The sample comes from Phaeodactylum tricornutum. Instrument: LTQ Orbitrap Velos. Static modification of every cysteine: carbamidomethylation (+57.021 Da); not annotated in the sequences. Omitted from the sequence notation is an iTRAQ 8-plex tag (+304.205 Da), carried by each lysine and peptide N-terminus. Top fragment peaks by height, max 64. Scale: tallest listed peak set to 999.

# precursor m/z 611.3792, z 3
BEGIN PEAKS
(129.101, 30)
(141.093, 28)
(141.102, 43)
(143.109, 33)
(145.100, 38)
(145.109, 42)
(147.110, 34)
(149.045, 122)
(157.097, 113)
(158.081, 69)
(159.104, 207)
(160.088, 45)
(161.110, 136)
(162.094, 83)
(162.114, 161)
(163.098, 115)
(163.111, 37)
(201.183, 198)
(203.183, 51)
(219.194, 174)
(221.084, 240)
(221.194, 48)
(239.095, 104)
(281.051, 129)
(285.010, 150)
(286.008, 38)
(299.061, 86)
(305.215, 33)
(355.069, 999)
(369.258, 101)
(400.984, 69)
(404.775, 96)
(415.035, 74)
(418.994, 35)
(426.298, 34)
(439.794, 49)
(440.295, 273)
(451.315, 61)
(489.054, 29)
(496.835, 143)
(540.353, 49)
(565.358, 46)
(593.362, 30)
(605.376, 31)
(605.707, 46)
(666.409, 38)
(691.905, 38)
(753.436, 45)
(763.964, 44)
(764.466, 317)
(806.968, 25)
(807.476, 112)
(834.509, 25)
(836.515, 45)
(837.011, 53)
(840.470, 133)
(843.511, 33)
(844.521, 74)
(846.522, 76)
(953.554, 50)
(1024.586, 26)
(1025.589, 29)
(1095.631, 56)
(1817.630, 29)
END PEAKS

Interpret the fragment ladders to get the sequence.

The precursor's neutral mass is 1831.116 Da, given m/z 611.3792 and charge 3+.

For the y series, read from the C-terminus and start from water plus a proton (19.018):
y1 451.315: +432.297 = K(+304.21)
y2 565.358: +114.043 = N
y3 666.409: +101.051 = T
y4 753.436: +87.027 = S
y5 840.470: +87.034 = S
y6 953.554: +113.084 = L/I
y7 1024.586: +71.032 = A
y8 1095.631: +71.045 = A
From the last y ion to the whole peptide (MH+): 736.49 = K(+304.21) with the terminal +304.21

This spectrum was matched to KAAISSTNK, which has a computed mass of 1831.130 Da. The mass differences alone cannot distinguish L from I.

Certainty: high, 99%
Peak assignments: {"tag ion": 305.215, "b1++": 369.258, "b2++": 404.775, "b3++": 440.295, "y1": 451.315, "b4++": 496.835, "b5++": 540.353, "y2": 565.358, "precursor-H2O+++": 605.376, "precursor-NH3+++": 605.707, "y3": 666.409, "y4": 753.436, "y5": 840.470, "y6": 953.554, "y7": 1024.586, "y7 13C": 1025.589, "y8": 1095.631}